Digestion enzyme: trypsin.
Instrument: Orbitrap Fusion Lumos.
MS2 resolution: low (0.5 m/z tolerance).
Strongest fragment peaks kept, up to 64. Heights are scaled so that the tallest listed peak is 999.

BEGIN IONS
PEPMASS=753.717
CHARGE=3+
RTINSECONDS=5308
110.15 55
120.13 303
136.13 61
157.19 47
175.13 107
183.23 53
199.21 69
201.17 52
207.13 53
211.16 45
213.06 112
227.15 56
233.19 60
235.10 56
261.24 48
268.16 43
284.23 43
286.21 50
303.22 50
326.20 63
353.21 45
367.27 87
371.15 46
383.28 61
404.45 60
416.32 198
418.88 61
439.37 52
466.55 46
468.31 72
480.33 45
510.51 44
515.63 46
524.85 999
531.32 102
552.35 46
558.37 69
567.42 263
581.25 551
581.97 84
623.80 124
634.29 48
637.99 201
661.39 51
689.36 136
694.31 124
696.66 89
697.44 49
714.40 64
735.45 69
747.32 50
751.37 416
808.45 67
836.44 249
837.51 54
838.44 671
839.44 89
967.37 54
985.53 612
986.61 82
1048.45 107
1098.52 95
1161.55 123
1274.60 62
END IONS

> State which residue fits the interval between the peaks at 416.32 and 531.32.
Peak-to-peak difference 115.00; matches aspartate (D), residue mass 115.03.

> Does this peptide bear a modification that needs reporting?
Modifications to report: none.

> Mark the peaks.
y(1)	175.13
y(2)	303.22
y(3)	416.32
y(4)	531.32
y(5)	694.31
y(6)	751.37
y(7)	838.44
y(8)	985.53
y(9)	1098.52
b(5)	552.35
b(6)	689.36
b(7)	836.44
b(7)++	418.88
b(9)	1048.45
b(9)++	524.85
b(10)	1161.55
b(10)++	581.25
b(11)	1274.60
b(11)++	637.99
y(1)-H2O	157.19
y(2)-NH3	286.21
y(8)-H2O	967.37
b(3)-H2O	284.23
a(6)	661.39
a(7)	808.45
Imm-H	110.15
Imm-F	120.13
Imm-Y	136.13
b(7) iso1	837.51
y(7) iso1	839.44
y(8) iso1	986.61

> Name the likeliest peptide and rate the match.
LGMLHHFPDLLFSGYDIQR, near certain

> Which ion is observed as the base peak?
The peak at m/z 524.85 comes from b(9)++, that is, the first 9 residues (LGMLHHFPD), charge 2+.